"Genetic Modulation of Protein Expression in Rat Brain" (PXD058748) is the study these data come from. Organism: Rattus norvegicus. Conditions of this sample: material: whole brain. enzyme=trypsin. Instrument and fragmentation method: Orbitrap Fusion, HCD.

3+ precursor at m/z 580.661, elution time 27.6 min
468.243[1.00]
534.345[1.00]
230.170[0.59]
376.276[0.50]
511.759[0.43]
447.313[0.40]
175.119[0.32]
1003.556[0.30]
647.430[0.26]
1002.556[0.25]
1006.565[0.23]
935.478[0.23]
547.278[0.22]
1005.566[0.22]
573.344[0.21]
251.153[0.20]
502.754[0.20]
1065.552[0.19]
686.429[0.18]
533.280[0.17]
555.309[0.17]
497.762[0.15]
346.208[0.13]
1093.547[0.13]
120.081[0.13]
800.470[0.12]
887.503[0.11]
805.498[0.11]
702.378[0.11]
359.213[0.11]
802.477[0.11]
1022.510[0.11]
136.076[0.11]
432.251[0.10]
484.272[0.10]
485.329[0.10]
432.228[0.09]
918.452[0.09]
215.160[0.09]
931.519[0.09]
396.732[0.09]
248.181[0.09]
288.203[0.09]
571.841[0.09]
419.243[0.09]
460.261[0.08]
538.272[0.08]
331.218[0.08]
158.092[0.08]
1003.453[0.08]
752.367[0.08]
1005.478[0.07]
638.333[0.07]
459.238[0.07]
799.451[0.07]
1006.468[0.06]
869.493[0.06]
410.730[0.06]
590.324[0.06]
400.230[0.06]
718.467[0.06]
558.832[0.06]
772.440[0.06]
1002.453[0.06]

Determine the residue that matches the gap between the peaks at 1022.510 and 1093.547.
The peaks are 71.037 apart, matching alanine (A) with residue mass 71.037.

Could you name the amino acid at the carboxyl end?
Lysine, written K.

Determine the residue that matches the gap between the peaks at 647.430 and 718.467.
The separation is 71.037, consistent with alanine (A) at residue mass 71.037.

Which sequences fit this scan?
[TMT6plex]-RDAFTDSALSAK[TMT6plex]
P(correct): 99%

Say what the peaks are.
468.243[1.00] [b6(2+)]
534.345[1.00] [y3]
230.170[0.59] [tag ion]
376.276[0.50] [y1]
511.759[0.43] [b7(2+)]
447.313[0.40] [y2]
175.119[0.32] [?]
1003.556[0.30] [y8-18]
647.430[0.26] [y4]
1002.556[0.25] [?]
1006.565[0.23] [?]
935.478[0.23] [b6]
547.278[0.22] [b8(2+)]
1005.566[0.22] [?]
573.344[0.21] [?]
251.153[0.20] [b2(2+)]
502.754[0.20] [b7-18(2+)]
1065.552[0.19] [a8]
686.429[0.18] [?]
533.280[0.17] [?]
555.309[0.17] [b3-17]
497.762[0.15] [?]
346.208[0.13] [?]
1093.547[0.13] [b8]
120.081[0.13] [immonium F]
800.470[0.12] [?]
887.503[0.11] [?]
805.498[0.11] [y6]
702.378[0.11] [b4-17]
359.213[0.11] [?]
802.477[0.11] [?]
1022.510[0.11] [b7]
136.076[0.11] [?]
432.251[0.10] [?]
484.272[0.10] [b2-17]
485.329[0.10] [?]
432.228[0.09] [?]
918.452[0.09] [b6-17]
215.160[0.09] [?]
931.519[0.09] [?]
396.732[0.09] [?]
248.181[0.09] [?]
288.203[0.09] [?]
571.841[0.09] [?]
419.243[0.09] [?]
460.261[0.08] [?]
538.272[0.08] [b8-18(2+)]
331.218[0.08] [?]
158.092[0.08] [?]
1003.453[0.08] [?]
752.367[0.08] [?]
1005.478[0.07] [b7-17]
638.333[0.07] [b10-18(2+)]
459.238[0.07] [b6-18(2+)]
799.451[0.07] [?]
1006.468[0.06] [?]
869.493[0.06] [?]
410.730[0.06] [b5(2+)]
590.324[0.06] [?]
400.230[0.06] [?]
718.467[0.06] [y5]
558.832[0.06] [?]
772.440[0.06] [?]
1002.453[0.06] [?]

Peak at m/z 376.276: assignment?
m/z 376.276 corresponds to y1, i.e. the last residue (K), charge 1+.